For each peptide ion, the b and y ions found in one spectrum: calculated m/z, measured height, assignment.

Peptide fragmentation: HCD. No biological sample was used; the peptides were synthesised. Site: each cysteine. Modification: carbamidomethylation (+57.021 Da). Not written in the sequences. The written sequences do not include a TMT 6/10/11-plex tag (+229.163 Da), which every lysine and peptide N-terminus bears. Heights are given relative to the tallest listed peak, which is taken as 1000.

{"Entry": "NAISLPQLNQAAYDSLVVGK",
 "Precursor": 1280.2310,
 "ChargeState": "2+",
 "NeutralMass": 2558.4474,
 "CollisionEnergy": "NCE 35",
 "x": [344.213,376.276,415.250,433.297,528.334,532.366,615.366,631.434,728.450,744.518,825.503,831.550,916.509,946.577,953.562,973.051,1066.646,1109.640,1180.689,1251.715,1308.747,1379.773,1450.822,1493.816,1606.900,1613.885,1728.912,1734.959,1815.944,1832.011,1929.028,1945.096],
 "ab": [180,160,440,500,550,400,1000,210,890,90,30,440,50,160,180,10,120,220,310,180,80,160,70,160,80,20,50,10,40,410,20,30],
 "ann": ["b1","y1","b2","y2","b3","y3","b4","y4","b5","y5","b6","y6","y15^2","y7","b7","y16^2","b8","y8","b9","y10","b10","y11","b12","y12","y13","b13","b14","y14","b15","y15","b16","y16"]}

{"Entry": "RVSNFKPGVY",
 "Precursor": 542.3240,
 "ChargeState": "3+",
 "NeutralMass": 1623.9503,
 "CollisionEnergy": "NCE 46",
 "x": [182.081,193.639,281.150,286.690,343.711,386.271,417.245,435.224,485.340,572.372,595.874,644.401,672.911,686.415,792.482,833.483],
 "ab": [500,160,150,60,260,400,70,130,70,130,340,120,90,360,140,1000],
 "ann": ["y1","b1^2","y2","b3^2","b4^2","b1","b5^2","y4","b2","b3","b6^2","b7^2","b8^2","b4","y5","b5"]}

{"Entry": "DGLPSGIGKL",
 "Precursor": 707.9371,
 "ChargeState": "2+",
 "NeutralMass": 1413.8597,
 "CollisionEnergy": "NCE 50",
 "x": [345.197,402.219,489.360,515.303,546.381,612.355,659.465,699.387,716.487,756.409,803.519,900.572],
 "ab": [760,1000,50,310,160,40,20,50,30,70,40,40],
 "ann": ["b1","b2","y2","b3","y3","b4","y4","b5","y5","b6","y6","y7"]}

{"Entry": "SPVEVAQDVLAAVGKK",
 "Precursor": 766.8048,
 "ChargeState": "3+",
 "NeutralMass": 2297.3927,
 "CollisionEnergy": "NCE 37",
 "x": [317.202,367.270,376.276,395.781,445.315,480.834,513.323,516.352,572.895,622.429,642.366,679.942,733.534,741.434,743.971,779.490,790.555,812.472,829.024,889.624,893.546,940.530,943.080,960.661,962.069,991.606,1031.698,1055.557,1144.782,1154.625,1243.850,1267.710,1338.747,1358.877,1409.784,1486.936,1508.852,1557.973,1565.874,1657.041,1786.084],
 "ab": [830,40,320,240,260,300,220,390,350,580,850,120,150,910,170,300,1000,610,200,530,190,150,50,690,160,620,730,780,410,280,110,100,100,110,70,50,30,80,20,20,10],
 "ann": ["b1","y2^2","y1","y3^2","y4^2","y5^2","b3","y6^2","y7^2","y8^2","b4","y9^2","y2","b5","y10^2","y11^2","y3","b6","y12^2","y4","y13^2","b7","y14^2","y5","b15^2","y15^2","y6","b8","y7","b9","y8","b10","b11","y9","b12","y10","b13","y11","b14","y12","y13"]}

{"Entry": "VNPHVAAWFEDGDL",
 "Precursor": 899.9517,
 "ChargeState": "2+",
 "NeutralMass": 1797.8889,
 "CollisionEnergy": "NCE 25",
 "x": [132.102,247.129,329.239,419.177,443.282,459.772,548.220,552.811,626.345,677.393,690.867,695.288,748.380,776.462,776.891,834.404,847.499,881.368,918.536,952.405,1023.442,1104.615,1122.510,1251.684,1356.622],
 "ab": [10,20,140,40,180,550,90,380,340,230,540,220,680,450,180,1000,320,150,400,60,70,220,20,80,30],
 "ann": ["y1","y2","b1","y4","b2","b7^2","y5","b8^2","b9^2","b4","b10^2","y6","b11^2","b5","b12^2","b13^2","b6","y7","b7","y8","y9","b8","y10","b9","y12"]}

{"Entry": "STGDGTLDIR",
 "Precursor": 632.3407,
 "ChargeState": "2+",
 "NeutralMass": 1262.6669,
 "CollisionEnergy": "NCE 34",
 "x": [175.119,288.203,317.202,418.250,475.271,590.298,647.320,674.383,748.367,861.452,976.478,1089.562],
 "ab": [130,1000,40,20,10,140,20,60,30,10,160,10],
 "ann": ["y1","y2","b1","b2","b3","b4","b5","y6","b6","b7","b8","b9"]}

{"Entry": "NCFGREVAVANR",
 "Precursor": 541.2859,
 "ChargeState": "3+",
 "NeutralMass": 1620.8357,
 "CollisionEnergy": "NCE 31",
 "x": [175.119,289.162,344.213,360.199,432.721,459.267,486.273,497.242,504.244,530.305,546.777,559.807,582.295,629.373,631.829,639.822,651.312,667.348,708.334,724.369,758.416],
 "ab": [910,50,80,230,520,270,100,270,280,690,130,90,630,390,840,140,220,770,170,1000,500],
 "ann": ["y1","y2","b1","y3","b5^2","y4","y9^2","b6^2","b2","y5","b7^2","y10^2","b8^2","y6","b9^2","y11^2","b3","b10^2","b4","b11^2","y7"]}

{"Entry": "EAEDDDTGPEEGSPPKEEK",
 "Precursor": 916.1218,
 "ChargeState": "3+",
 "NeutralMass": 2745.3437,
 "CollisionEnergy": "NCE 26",
 "x": [359.213,376.276,430.250,505.318,544.839,559.292,593.366,634.361,636.882,665.393,674.319,729.914,789.346,842.962,871.472,904.373,921.996,979.510,1005.421,1037.023,1057.002,1062.443,1088.672,1094.536,1121.524,1159.058,1185.724,1186.045,1194.576,1288.538,1329.778,1417.580,1474.602,1561.634],
 "ab": [100,100,40,70,30,70,1000,50,100,360,160,180,190,110,120,370,530,280,120,230,20,180,70,80,70,40,230,90,100,80,50,110,20,170],
 "ann": ["b1","y1","b2","y2","y5^2","b3","y6^2","y3","y7^2","y8^2","b4","y9^2","b5","y11^2","y12^2","b6","y13^2","y14^2","b7","y15^2","b16^2","b8","y5","y16^2","b17^2","y17^2","y6","b18^2","y18^2","b10","y8","b11","b12","b13"]}

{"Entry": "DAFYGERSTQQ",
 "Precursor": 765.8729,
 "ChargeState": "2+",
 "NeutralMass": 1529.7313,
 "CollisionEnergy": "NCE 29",
 "x": [147.076,275.135,345.197,376.183,416.234,463.215,534.769,563.303,578.285,619.316,628.809,692.838,726.366,748.358,783.387,805.380,912.430,968.443,1115.512,1186.549,1384.669],
 "ab": [180,70,1000,40,350,30,300,430,110,230,120,560,330,80,140,200,210,190,160,480,20],
 "ann": ["y1","y2","b1","y3","b2","y4","b7^2","b3","b8^2","y5","b9^2","b10^2","b4","y6","b5","y7","b6","y8","y9","y10","b10"]}

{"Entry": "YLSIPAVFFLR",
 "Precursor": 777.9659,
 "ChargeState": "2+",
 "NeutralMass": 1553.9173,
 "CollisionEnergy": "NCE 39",
 "x": [175.119,288.203,393.234,506.318,593.350,706.434,849.498,874.524,973.592,1049.614,1120.660,1162.698,1380.813],
 "ab": [650,140,730,510,1000,830,1000,300,320,430,110,290,120],
 "ann": ["y1","y2","b1","b2","b3","b4","y7","b6","b7","y9","b8","y10","b10"]}

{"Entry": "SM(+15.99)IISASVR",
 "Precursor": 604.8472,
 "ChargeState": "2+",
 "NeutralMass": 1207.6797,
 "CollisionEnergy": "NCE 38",
 "x": [175.119,274.187,317.202,361.219,432.257,464.238,519.289,577.322,632.373,690.406,745.457,777.438,848.475,892.492,935.507],
 "ab": [1000,70,260,40,90,70,130,140,140,70,90,50,40,10,60],
 "ann": ["y1","y2","b1","y3","y4","b2","y5","b3","y6","b4","y7","b5","b6","y8","b7"]}

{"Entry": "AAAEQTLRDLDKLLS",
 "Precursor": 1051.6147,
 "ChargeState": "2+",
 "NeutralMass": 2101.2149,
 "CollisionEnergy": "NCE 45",
 "x": [301.207,372.244,443.282,572.324,593.325,689.476,700.383,707.380,801.430,886.009,914.514,1070.616,1185.642,1413.754],
 "ab": [1000,920,640,710,120,340,410,270,320,90,90,80,180,320],
 "ann": ["b1","b2","b3","b4","b9^2","y4","b5","b11^2","b6","b12^2","b7","b8","b9","b11"]}